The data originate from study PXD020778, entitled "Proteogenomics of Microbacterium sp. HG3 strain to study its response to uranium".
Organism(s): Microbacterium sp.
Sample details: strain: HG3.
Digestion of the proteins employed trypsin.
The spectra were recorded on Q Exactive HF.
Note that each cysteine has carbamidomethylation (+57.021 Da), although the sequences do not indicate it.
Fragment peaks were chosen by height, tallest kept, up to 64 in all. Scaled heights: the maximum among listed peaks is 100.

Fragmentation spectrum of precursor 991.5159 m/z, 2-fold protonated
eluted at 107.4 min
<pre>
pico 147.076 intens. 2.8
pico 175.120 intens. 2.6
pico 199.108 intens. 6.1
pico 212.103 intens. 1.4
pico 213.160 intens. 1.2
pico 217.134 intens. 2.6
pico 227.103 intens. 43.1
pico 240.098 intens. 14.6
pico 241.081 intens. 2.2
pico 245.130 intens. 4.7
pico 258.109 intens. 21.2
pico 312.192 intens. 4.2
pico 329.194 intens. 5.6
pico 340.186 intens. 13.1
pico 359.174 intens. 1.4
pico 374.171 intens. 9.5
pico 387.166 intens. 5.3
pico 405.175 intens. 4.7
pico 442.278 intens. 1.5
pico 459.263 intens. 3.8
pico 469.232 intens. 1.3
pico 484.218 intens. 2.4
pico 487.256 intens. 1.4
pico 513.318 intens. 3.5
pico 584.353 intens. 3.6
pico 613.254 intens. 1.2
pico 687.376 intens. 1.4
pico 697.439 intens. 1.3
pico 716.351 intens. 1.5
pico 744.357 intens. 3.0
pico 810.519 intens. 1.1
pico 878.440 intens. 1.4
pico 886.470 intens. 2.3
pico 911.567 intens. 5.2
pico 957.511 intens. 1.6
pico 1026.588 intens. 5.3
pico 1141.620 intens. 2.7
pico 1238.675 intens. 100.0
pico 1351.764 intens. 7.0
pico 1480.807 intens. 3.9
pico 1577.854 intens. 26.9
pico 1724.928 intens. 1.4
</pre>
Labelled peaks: y1 +R = 175.120; y3 +GP = 329.194; y4 +I = 442.278; y5 +A = 513.318; y6 +A = 584.353; y7 +L = 697.439; y8 +L = 810.519; y9 +T = 911.567; y10 +D = 1026.588; y11 +D = 1141.620; y12 +P = 1238.675; y13 +I = 1351.764; y14 +E = 1480.807; y15 +P = 1577.854; y16 +F = 1724.928; b2 +EQ = 258.109; b3 +F = 405.175; b6 +PEI = 744.357; b2-H2O = 240.098; b2-NH3 = 241.081; b3-H2O = 387.166; b4-H2O = 484.218; b5-H2O = 613.254; int PE-CO = 199.108; int FP-CO = 217.134; int PE = 227.103; int FP = 245.130; int PEI = 340.186; int FPE = 374.171; int FPEI = 487.256
Best candidate: EQFPEIPDDTLLAAIGPR - very strong
Mods: none; Molecular formula: C89H140N22O29; Monoisotopic mass: 1981.0157 Da; Error: +0.8 ppm; Explained intensity: 93%; Bond coverage: 15 of 17; Source protein: Uroporphyrinogen-III synthase (NMQ05_16295, A0ACD4B4N8); Position in protein: 206-223